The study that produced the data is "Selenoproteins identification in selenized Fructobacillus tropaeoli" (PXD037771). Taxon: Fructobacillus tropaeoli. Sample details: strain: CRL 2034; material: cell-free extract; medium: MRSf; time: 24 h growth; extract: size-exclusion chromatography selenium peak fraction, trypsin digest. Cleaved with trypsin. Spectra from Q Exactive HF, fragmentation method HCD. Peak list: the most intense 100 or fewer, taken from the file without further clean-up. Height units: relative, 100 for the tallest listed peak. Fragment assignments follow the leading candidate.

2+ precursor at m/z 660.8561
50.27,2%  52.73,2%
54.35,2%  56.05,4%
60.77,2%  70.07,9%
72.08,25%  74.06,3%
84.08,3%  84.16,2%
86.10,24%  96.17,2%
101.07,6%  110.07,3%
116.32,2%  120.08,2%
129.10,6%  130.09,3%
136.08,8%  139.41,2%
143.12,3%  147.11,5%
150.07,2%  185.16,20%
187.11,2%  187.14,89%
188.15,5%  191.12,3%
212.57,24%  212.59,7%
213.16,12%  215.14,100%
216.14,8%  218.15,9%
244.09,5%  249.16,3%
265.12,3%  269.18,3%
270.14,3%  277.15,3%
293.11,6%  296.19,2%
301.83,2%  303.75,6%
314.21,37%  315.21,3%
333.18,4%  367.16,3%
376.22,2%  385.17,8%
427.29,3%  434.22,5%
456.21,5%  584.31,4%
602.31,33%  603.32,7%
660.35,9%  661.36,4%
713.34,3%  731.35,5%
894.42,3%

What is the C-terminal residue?
Lysine [K].

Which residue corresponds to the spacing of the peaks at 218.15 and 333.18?
The two peaks differ by 115.03; this matches aspartate (D), residue mass 115.03.

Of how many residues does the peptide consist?
It has 12 residues.

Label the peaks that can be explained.
- y1 +K, 147.11
- y2 +A, 218.15
- y3 +D, 333.18
- y4 +T, 434.22
- y6 +PA, 602.31
- y7 +E, 731.35
- y8 +Y, 894.42
- b2 +TL, 215.14
- b3 +V, 314.21
- b4 +L, 427.29
- y1-H2O, 129.10
- y1-NH3, 130.09
- y6-H2O, 584.31
- b3-H2O, 296.19
- a1, 74.06
- a2, 187.14
- int LV-CO, 185.16
- int LV, 213.16
- int LY-CO, 249.16
- int YE-CO, 265.12
- int PAT, 270.14
- int LY, 277.15
- int YE, 293.11
- int VLY, 376.22
- int PATD, 385.17
- int PATDA, 456.21
- imm(P), 70.07
- imm(V), 72.08
- imm(K-NH3), 84.08
- imm(L/I), 86.10
- imm(Y), 136.08
- a2 isotope, 188.15
- b2 isotope, 216.14
- b3 isotope, 315.21
- y6 isotope, 603.32

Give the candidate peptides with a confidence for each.
TLVLYEPATDAK
Confidence in the match: near certain

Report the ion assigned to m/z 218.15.
At m/z 218.15 the ion is y2, which denotes the last 2 residues (AK), charge 1+.

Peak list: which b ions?
b2, b3 and b4.

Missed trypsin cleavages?
Missed sites: 0.